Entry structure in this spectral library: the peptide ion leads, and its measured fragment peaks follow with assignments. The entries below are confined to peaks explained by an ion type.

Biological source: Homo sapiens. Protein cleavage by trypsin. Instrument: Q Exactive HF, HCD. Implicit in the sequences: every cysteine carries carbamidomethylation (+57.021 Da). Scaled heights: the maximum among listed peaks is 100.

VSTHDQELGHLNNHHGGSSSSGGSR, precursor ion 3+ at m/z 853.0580
```
354.144 = 9% y8-NH3++
397.221 = 10% a4
425.214 = 13% b4
488.215 = 35% y11++
540.239 = 25% b5
556.748 = 9% y12++
557.252 = 9% y12++ isotope
668.304 = 8% b6
670.792 = 13% y14++
724.333 = 10% y8
727.329 = 18% y15++
757.340 = 39% y22+++
781.340 = 18% y9
791.024 = 25% y23+++
791.353 = 40% y23+++ isotope
791.876 = 9% b14++
795.867 = 13% y16++
796.363 = 16% y16++ isotope
797.343 = 16% b7
815.864 = 9% y17-NH3++
820.032 = 31% y24+++
824.364 = 34% y17++
838.364 = 97% y10
847.066 = 34% prec-H2O+++
847.386 = 100% prec-NH3+++
860.413 = 11% b15++
880.912 = 27% y18++
910.439 = 13% b8
936.934 = 8% y19-NH3++
945.434 = 16% y19++
967.456 = 8% b9
975.424 = 56% y11
1000.469 = 9% y20-H2O++
1000.953 = 29% y20-NH3++
1009.458 = 19% y20++
1058.477 = 16% y21-NH3++
1066.977 = 36% y21++
1104.523 = 11% b10
1112.496 = 9% y12
1135.517 = 9% y22++
1340.587 = 9% y14
```
Conf.: 99%

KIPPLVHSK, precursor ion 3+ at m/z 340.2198
```
72.081 = 25% immonium V
74.061 = 7% y1++
84.081 = 100% immonium K-NH3
86.097 = 77% immonium L/I
110.072 = 22% immonium H
129.102 = 74% y1-H2O
130.087 = 16% y1-NH3
147.113 = 23% y1
371.206 = 9% y3
389.235 = 20% y7++
470.273 = 7% y4
680.409 = 16% y6
```
Conf.: 98%

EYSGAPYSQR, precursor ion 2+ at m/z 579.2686
```
84.045 = 19% immonium E-H2O
101.071 = 15% immonium Q
102.055 = 12% a1
136.076 = 22% immonium Y
158.092 = 8% y1-NH3
175.119 = 42% y1
216.098 = 10% internal SGA
265.119 = 35% a2
275.103 = 8% b2-H2O
293.112 = 7% b2
325.668 = 22% y5++
362.135 = 7% b3-H2O
390.210 = 8% y3
419.154 = 12% b4-H2O
553.271 = 7% y4
633.298 = 5% y5-NH3
650.326 = 100% y5
721.363 = 6% y6
778.385 = 20% y7
865.416 = 43% y8
```
Conf.: 99%

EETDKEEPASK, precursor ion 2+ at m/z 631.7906
```
102.055 = 8% a1
129.103 = 98% y1-H2O
130.087 = 9% y1-NH3
147.113 = 25% y1
216.134 = 12% y2-H2O
231.099 = 17% a2
234.145 = 33% y2
241.082 = 11% b2-H2O
259.094 = 16% b2
342.131 = 7% b3-H2O
394.715 = 6% y7++
402.234 = 48% y4
502.751 = 26% y9++
531.278 = 11% y5
603.263 = 8% b5
622.785 = 100% prec-H2O++
660.324 = 18% y6
714.300 = 8% b6-H2O
732.300 = 7% b6
788.415 = 14% y7
843.335 = 13% b7-H2O
861.357 = 15% b7
903.454 = 12% y8
1004.482 = 22% y9
1011.435 = 8% b9-H2O
```
Conf.: 99%